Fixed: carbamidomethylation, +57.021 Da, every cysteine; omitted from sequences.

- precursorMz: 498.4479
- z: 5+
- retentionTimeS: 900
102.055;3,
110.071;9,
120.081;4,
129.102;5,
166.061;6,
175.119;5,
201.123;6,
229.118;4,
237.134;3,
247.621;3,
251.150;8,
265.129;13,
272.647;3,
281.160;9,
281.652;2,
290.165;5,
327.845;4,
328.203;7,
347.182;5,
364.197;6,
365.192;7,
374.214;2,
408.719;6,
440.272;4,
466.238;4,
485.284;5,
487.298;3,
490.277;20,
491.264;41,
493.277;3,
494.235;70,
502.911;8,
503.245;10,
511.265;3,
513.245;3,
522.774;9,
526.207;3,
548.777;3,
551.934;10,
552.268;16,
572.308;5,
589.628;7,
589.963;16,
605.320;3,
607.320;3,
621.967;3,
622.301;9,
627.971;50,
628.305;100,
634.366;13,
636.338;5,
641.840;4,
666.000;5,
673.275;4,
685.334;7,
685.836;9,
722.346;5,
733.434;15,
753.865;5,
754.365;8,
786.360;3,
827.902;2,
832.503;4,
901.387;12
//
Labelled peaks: 175.119 is y1 +R, 440.272 is y3 +HK, 328.203 is y5++ +SK, 491.264 is y8++ +PND, 327.845 is y8+++, 548.777 is y9++ +D, 605.320 is y10++ +I, 685.334 is y11++ +C, 753.865 is y12++ +H, 502.911 is y12+++, 551.934 is y13+++ +F, 589.628 is y14+++ +L, 627.971 is y15+++ +D, 251.150 is b2 +HL, 365.192 is b3 +N, 494.235 is b4 +E, 247.621 is b4++, 607.320 is b5 +I, 722.346 is b6 +D, 347.182 is b3-H2O, 466.238 is a4, 201.123 is int. ID-CO, 229.118 is int. ID, 513.245 is int. DLFH, 526.207 is int. HCID, 102.055 is imm(E), 110.071 is imm(H), 120.081 is imm(F), 503.245 is y12+++ isotope, 552.268 is y13+++ isotope, 628.305 is y15+++ isotope, 685.836 is y11++ isotope, 754.365 is y12++ isotope
Top hit: HLNEIDLFHCIDPNDSKHKR
Confidence: confident, 99%
Alternative assignments: none in contention
Formula: C107H166N34O33S; Mass error: -1.8 ppm; Species: Homo sapiens; Residues the ladder does not order: H1-L2, P13-D15, S16-K17, H18-K19

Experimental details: Species of origin: Homo sapiens. Sample details: clinical group: histologically normal; time: fetal; material: ovary; extract: basic reversed-phase peptide fractionation; method: basic reversed-phase fractionation, LTQ Orbitrap Velos; fraction: 22. Protein cleavage by trypsin. Ions fragmented via HCD.